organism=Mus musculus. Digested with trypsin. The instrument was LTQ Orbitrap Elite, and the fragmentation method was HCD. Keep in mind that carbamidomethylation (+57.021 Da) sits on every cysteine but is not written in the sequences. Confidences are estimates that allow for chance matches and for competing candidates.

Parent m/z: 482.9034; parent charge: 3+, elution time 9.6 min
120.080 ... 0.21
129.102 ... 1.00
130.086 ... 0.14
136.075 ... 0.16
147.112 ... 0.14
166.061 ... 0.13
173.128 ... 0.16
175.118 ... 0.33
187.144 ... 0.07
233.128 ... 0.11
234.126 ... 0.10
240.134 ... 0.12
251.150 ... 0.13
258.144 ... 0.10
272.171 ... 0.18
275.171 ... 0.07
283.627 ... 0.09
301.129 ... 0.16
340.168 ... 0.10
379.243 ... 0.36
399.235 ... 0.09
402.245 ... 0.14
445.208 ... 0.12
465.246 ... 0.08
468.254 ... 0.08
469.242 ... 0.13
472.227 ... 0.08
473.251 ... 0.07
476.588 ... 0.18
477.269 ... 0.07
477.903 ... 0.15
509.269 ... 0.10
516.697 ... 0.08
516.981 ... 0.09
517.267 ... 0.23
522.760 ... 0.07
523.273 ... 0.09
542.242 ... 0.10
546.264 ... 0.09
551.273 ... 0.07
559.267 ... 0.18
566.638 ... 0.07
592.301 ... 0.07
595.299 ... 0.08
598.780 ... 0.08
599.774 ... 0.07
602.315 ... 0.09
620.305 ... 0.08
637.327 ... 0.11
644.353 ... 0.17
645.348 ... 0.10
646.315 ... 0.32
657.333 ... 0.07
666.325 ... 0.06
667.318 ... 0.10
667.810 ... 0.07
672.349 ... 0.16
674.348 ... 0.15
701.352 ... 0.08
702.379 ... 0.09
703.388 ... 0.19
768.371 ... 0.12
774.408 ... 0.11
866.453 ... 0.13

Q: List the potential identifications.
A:
#1 IHYHQMQSFQK (prob. 99%)

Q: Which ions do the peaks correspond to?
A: imm(F) (120.080), y1-H2O (129.102), y1-NH3 (130.086), imm(Y) (136.075), y1 (147.112), b2 (251.150), y2-NH3 (258.144), y2 (275.171), b5²⁺ (340.168), y10³⁺ (445.208), y4 (509.269), a4 (523.273), b4 (551.273), y9²⁺ (598.780), y5-NH3 (620.305), y5 (637.327), y10²⁺ (667.318), y6 (768.371)